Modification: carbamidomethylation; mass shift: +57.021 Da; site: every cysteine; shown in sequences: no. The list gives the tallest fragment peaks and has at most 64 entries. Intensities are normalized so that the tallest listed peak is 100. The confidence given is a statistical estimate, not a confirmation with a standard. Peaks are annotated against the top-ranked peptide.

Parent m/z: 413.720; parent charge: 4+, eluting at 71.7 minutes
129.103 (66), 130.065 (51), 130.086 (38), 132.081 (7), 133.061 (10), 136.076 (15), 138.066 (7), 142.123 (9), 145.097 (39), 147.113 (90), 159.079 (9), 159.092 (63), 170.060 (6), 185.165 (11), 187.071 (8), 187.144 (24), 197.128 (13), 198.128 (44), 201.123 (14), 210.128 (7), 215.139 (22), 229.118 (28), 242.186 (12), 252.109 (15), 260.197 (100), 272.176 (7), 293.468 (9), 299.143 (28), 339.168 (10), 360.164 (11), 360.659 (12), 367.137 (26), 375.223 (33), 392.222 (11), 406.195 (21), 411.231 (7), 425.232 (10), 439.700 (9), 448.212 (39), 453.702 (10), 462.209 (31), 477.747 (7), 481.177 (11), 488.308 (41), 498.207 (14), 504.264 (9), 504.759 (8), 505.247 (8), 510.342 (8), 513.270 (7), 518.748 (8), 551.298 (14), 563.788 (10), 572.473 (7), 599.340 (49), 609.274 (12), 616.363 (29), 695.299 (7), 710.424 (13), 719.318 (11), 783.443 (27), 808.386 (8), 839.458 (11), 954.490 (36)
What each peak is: y1-H2O = 129.103; y1-NH3 = 130.086; y1 = 147.113; imm(W) = 159.092; int. LD-CO = 201.123; int. LD = 229.118; y2-H2O = 242.186; b2 = 252.109; y2 = 260.197; b6-H2O^2 = 360.164; b6-NH3^2 = 360.659; b3 = 367.137; y3 = 375.223; b7^2 = 462.209; b4 = 481.177; y4 = 488.308; b8^2 = 518.748; y5-NH3 = 599.340; b5 = 609.274; y5 = 616.363; b6-H2O = 719.318
Match: HNDNKQWLQLDLK
Probability correct: 99%
Mods: none; Calculated monoisotopic mass: 1650.8478 Da; Backbone bonds with an ion: 10 of 12; Protein: F5/8 type C domain-containing protein (NEMVEDRAFT_v1g129973, A7SSH2); Organism: Nematostella vectensis; Observed mass: 1650.851 Da

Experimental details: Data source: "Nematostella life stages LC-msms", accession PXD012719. Sample organism: Nematostella vectensis. enzyme=trypsin. Instrument: Q Exactive; fragmentation: HCD.